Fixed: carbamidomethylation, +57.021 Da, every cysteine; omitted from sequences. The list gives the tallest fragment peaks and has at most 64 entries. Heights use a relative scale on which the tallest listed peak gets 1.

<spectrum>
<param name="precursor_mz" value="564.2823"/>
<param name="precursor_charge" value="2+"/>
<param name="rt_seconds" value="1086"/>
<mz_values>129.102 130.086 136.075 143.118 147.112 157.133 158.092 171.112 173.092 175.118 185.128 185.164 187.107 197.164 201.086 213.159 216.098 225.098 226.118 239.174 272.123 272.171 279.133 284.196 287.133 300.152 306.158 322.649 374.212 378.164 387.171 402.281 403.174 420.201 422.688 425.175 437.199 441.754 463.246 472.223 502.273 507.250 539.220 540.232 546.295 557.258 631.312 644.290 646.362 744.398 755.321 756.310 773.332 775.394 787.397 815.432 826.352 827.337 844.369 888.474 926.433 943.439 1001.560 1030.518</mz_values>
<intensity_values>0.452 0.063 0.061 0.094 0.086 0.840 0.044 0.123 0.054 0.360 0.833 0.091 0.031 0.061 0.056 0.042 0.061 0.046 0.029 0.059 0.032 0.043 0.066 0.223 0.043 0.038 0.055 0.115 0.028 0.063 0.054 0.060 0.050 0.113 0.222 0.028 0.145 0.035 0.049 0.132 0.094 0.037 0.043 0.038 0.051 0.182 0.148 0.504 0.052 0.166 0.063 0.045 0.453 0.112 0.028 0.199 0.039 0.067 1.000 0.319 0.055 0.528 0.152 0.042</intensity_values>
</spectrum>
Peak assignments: 175.118 -> y1 +R, 306.158 -> y2 +M, 420.201 -> y3 +N, 557.258 -> y4 +H, 644.290 -> y5 +S, 322.649 -> y5(2+), 773.332 -> y6 +E, 387.171 -> y6(2+), 844.369 -> y7 +A, 422.688 -> y7(2+), 943.439 -> y8 +V, 472.223 -> y8(2+), 185.128 -> b2 +AL, 284.196 -> b3 +V, 158.092 -> y1-17, 403.174 -> y3-17, 540.232 -> y4-17, 755.321 -> y6-18, 756.310 -> y6-17, 378.164 -> y6-18(2+), 826.352 -> y7-18, 827.337 -> y7-17, 157.133 -> a2, 143.118 -> int. VA-28, 171.112 -> int. VA, 173.092 -> int. AE-28, 185.164 -> int. LV-28, 201.086 -> int. AE, 213.159 -> int. LV, 225.098 -> int. SH, 300.152 -> int. VAE, 425.175 -> int. AESH
Best match: ALVAESHNMR (0.99)
Modified residues: none; Chemical formula: C46H78N16O15S; Calculated mass: 1126.5553 Da; Precursor error: -4.7 ppm; Bond coverage: 8 of 9; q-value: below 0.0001; Protein: RNA polymerase-associated protein RTF1 homolog (Rtf1, A2AQ19); Stretches of unproven order: A1-L2

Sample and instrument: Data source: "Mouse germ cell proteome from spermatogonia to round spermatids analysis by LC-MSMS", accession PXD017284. Material from Mus musculus was analysed. The sample: material: male germ cells; fraction: fraction 1. The digestion used trypsin. The instrument was Q Exactive HF, and the fragmentation method was HCD.